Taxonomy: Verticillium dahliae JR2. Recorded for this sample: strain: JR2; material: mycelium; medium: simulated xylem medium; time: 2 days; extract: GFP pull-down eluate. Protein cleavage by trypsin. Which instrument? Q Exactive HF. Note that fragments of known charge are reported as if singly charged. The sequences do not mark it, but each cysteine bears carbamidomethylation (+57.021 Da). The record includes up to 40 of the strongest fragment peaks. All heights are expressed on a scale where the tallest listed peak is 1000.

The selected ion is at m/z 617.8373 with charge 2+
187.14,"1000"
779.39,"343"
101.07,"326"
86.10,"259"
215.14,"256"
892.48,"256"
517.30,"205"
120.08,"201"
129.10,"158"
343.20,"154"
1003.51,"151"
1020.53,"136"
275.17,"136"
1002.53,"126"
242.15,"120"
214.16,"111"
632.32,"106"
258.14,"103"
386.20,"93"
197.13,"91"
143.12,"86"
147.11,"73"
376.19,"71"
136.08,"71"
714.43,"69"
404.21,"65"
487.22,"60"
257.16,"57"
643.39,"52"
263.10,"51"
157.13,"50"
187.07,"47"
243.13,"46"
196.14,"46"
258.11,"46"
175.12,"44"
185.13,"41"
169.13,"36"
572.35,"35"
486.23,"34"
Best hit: TLQIFDLEQK (99%)
Molecular formula: C56H91N13O18
Backbone bonds with an ion: 8 of 9
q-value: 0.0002
Protein match: Clathrin heavy chain (BJF96_g10103, A0A2J8E1J3)
Residues: 88-97
Protein's organism: Verticillium dahliae
Measured neutral mass: 1233.660 Da
Order not fixed by the main ion series: T1-L2
Annotation:
147.11	y1
275.17	y2
404.21	y3
517.30	y4
632.32	y5
779.39	y6
892.48	y7
1020.53	y8
215.14	b2
343.20	b3
129.10	y1-H2O
257.16	y2-H2O
258.14	y2-NH3
386.20	y3-H2O
1002.53	y8-H2O
1003.51	y8-NH3
197.13	b2-H2O
187.14	a2
214.16	int(LQ-CO)
242.15	int(LQ)
243.13	int(LE)
258.11	int(EQ)
263.10	int(FD)
376.19	int(IFD)
86.10	imm. L/I
101.07	imm. Q
120.08	imm. F